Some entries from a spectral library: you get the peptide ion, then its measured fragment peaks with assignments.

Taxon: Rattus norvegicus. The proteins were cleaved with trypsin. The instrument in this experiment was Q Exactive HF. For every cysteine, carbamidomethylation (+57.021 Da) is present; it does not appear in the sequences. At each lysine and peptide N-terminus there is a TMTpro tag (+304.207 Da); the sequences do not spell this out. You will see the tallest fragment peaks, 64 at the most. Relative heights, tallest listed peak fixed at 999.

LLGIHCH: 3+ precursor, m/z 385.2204
110.07 (770) <immonium H>
120.08 (76)
136.08 (139)
143.12 (74)
155.09 (94)
156.08 (196) <y1>
175.12 (63)
207.64 (45)
225.04 (71)
226.04 (57)
227.09 (95) <y3++>
230.17 (58)
233.18 (44)
248.19 (34)
270.10 (51)
281.07 (90)
290.16 (76)
298.10 (470) <y2-H2O>
299.08 (38)
305.21 (668) <intact tag>
308.17 (118) <internal GIH>
316.11 (328) <y2>
322.24 (42)
323.22 (54)
326.14 (40)
348.26 (108)
376.25 (373)
379.15 (38)
388.29 (85)
390.30 (366) <a1>
406.26 (109)
418.30 (999) <b1>
420.24 (113)
440.28 (71)
447.29 (42)
451.32 (338)
453.17 (227) <y3>
461.30 (50)
468.20 (59) <internal GIHC>
479.28 (48)
489.34 (83)
490.34 (151)
507.27 (177)
523.36 (33)
531.38 (149) <b2>
533.35 (54)
552.37 (47)
565.36 (75)
566.85 (35)
567.37 (43)
588.40 (402) <b3>
623.27 (74) <y5>
624.27 (105)
643.35 (103)
671.34 (35)
700.40 (40)
722.38 (37)
832.41 (77)
834.41 (136)
840.43 (179)
862.41 (35)
994.55 (56)
997.56 (121)
1154.69 (73)
ID confidence: 98%

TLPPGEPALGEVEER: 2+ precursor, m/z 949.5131
110.07 (17)
138.05 (40)
168.07 (12)
175.12 (76) <y1>
186.08 (12)
204.09 (24)
230.17 (37)
232.18 (11)
233.18 (24)
284.12 (17) <internal PGE>
304.16 (65) <y2>
305.21 (48) <intact tag>
323.22 (36)
362.24 (34)
362.27 (12)
378.27 (36) <a1>
381.18 (42) <internal PPGE>
388.25 (38)
406.26 (344) <b1>
451.32 (16)
468.24 (15) <internal PALGE>
475.32 (30)
491.35 (85) <a2>
501.34 (77) <b2-H2O>
519.35 (386) <b2>
532.27 (44) <y4>
616.40 (27) <b3>
662.35 (17)
718.33 (32) <y6>
725.34 (12)
770.47 (12) <b5>
831.42 (24) <y7>
848.41 (20)
899.52 (98) <b6>
902.46 (11) <y8>
928.00 (14)
947.48 (13)
982.49 (21) <y9-NH3>
999.51 (352) <y9>
1067.60 (18) <b8>
1076.53 (27)
1128.55 (20) <y10>
1180.69 (11) <b9>
1185.57 (102) <y11>
1205.57 (31)
1223.58 (23)
1282.63 (227) <y12>
1320.65 (16)
1361.67 (84) <y13-H2O>
1363.66 (44)
1366.76 (11) <b11>
1379.68 (999) <y13>
1492.76 (156) <y14>
1593.81 (40)
1666.85 (35)
1669.86 (28)
1719.86 (56)
1723.88 (52)
1737.88 (534)
1741.90 (400)
1765.88 (26)
1769.89 (21)
1880.01 (31)
1898.02 (954) <parent>
ID confidence: 99%

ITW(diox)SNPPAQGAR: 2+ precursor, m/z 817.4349
110.07 (26)
138.05 (26)
158.09 (14) <y1-NH3>
175.12 (61) <y1>
230.17 (55)
232.18 (20)
233.18 (33)
303.18 (15) <y3>
305.21 (82) <intact tag>
323.22 (32)
348.26 (14)
376.25 (20)
390.30 (58) <a1>
394.21 (22) <internal PPAQ>
418.30 (111) <b1>
433.27 (18)
451.32 (35)
519.35 (25) <b2>
522.27 (14) <internal PPAQGA>
522.36 (31)
536.37 (24)
539.29 (15)
599.33 (24) <y6>
633.35 (34)
636.35 (38)
659.42 (20)
679.35 (153) <y7-NH3>
696.38 (231) <y7>
703.40 (18)
737.41 (29) <b3>
793.39 (32) <y8-NH3>
810.42 (54) <y8>
824.45 (29) <b4>
832.44 (18)
893.47 (15)
897.45 (56) <y9>
910.50 (35) <a5>
920.48 (18) <b5-H2O>
938.49 (179) <b5>
1070.42 (33)
1098.50 (216) <y10-NH3>
1104.56 (14)
1115.51 (36)
1216.57 (204) <y11>
1329.66 (40)
1385.67 (14)
1401.69 (50)
1404.70 (52)
1428.70 (28)
1432.71 (26)
1455.70 (73)
1458.71 (121)
1472.72 (820)
1476.74 (916)
1502.72 (109)
1614.85 (28)
1616.84 (31)
1633.86 (999) <parent>
1727.89 (16)
1864.95 (14)
2225.16 (70)
2229.18 (69)
2289.16 (26)
2293.17 (19)
ID confidence: 90%

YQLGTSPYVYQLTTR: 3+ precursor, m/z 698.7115
110.07 (29)
120.08 (27)
136.08 (163) <immonium Y>
141.07 (47) <internal GT-H2O>
157.10 (39) <internal SP-CO>
159.08 (25) <internal GT>
171.08 (91)
175.12 (86) <y1>
185.09 (30) <internal SP>
200.10 (37)
210.09 (30)
220.64 (29)
228.10 (38)
233.13 (250) <internal PY-CO>
235.14 (43)
254.15 (44)
259.14 (25) <y2-NH3>
261.12 (236) <internal PY>
276.17 (39) <y2>
292.13 (67) <internal YQ>
305.21 (54) <intact tag>
323.22 (27)
348.16 (43) <internal SPY>
360.19 (105) <y3-NH3>
377.21 (92) <y3>
391.20 (25) <internal VYQ>
440.28 (67) <a1>
468.28 (306) <b1>
485.30 (121)
490.30 (129) <y4>
548.37 (27)
568.34 (57) <a2>
596.34 (941) <b2>
601.33 (36) <y5-NH3>
618.36 (202) <y5>
681.43 (60) <a3>
692.39 (29) <b3-NH3>
709.42 (380) <b3>
764.39 (42) <y6-NH3>
766.44 (380) <b4>
781.42 (763) <y6>
823.46 (29)
839.49 (50) <a5>
849.48 (150) <b5-H2O>
867.49 (166) <b5>
880.49 (572) <y7>
892.49 (40)
908.52 (95)
918.50 (159)
926.53 (47) <a6>
936.51 (268) <b6-H2O>
954.52 (192) <b6>
1015.57 (25)
1043.55 (419) <y8>
1096.58 (30)
1123.58 (34) <y9-NH3>
1140.60 (999) <y9>
1162.64 (29)
1214.64 (31) <b8>
1222.74 (31)
1227.64 (143) <y10>
1293.68 (37)
1328.69 (43) <y11>
1385.70 (50) <y12>
ID confidence: 99%